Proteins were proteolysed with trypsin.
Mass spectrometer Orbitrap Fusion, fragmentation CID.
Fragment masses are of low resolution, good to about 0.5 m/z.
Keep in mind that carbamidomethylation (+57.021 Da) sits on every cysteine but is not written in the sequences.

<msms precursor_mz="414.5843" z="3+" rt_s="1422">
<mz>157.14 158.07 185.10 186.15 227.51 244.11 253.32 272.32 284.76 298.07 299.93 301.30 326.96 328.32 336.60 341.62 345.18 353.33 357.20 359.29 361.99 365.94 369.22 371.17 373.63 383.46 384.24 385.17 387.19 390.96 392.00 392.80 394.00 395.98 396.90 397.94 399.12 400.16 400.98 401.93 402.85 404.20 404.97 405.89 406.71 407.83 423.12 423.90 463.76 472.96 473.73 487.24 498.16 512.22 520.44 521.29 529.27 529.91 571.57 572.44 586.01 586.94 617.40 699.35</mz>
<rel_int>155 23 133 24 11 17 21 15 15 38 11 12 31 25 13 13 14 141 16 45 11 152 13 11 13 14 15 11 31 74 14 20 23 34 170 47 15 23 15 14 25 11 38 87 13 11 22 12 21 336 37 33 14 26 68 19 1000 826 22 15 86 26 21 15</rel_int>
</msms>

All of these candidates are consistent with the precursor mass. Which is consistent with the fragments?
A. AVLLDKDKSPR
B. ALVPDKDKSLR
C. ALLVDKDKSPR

The answer is ALLVDKDKSPR, option C.

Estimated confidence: near certain
Peak labels: 157.14 a2 or y1-H2O; 185.10 b2; 298.07 b3; 353.33 y9+++; 359.29 y3; 365.94 y6++; 423.12 y7++; 472.96 y8++; 487.24 y4; 512.22 b5; 529.27 y9++; 586.01 y10++